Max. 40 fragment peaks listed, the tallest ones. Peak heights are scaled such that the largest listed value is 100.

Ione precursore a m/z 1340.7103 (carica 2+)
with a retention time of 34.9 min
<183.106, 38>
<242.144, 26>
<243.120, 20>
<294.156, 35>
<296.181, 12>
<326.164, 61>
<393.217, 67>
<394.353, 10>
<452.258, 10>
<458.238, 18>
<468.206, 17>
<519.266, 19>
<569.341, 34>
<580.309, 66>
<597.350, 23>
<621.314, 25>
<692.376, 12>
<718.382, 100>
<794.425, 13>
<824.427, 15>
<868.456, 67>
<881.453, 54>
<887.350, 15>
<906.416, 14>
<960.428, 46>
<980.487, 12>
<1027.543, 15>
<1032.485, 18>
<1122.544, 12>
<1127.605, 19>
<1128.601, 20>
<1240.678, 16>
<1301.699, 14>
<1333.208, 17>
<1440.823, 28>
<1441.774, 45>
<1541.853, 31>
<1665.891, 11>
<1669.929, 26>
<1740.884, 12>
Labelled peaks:
393.217  y3
621.314  y5
718.382  y6
881.453  y7
980.487  y8
1127.605  y9
1240.678  y10
1440.823  y12
1541.853  y13
1669.929  y15
1740.884  y16
242.144  b2
597.350  b6
580.309  b6-17
794.425  b9-18
1122.544  b14-17
569.341  a6
1128.601  y9 M+1
Proposed peptide: QLAGNLASGGAAGATSLLFVYPLDFAR [secure, 99%]
Monoisotopic mass: 2679.4021 Da; Precursor mass error: +1.5 ppm; Matched intensity: 52%; Cleavages seen: 13 of 26; Organism: Apis mellifera; Observed mass: 2679.406 Da; Residues the ladder does not order: Q1-L2, A3-L6, A7-A11, G13-A14, S16-L17, L23-D24, F25-R27

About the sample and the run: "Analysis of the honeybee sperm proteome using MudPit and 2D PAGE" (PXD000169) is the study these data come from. The origin of the sample is Apis mellifera. Sample conditions: material: sperm; time: adult male, 2-3 weeks after emergence; method: MudPIT, strong cation exchange then C18, Agilent QTOF. Proteolysis was carried out with trypsin.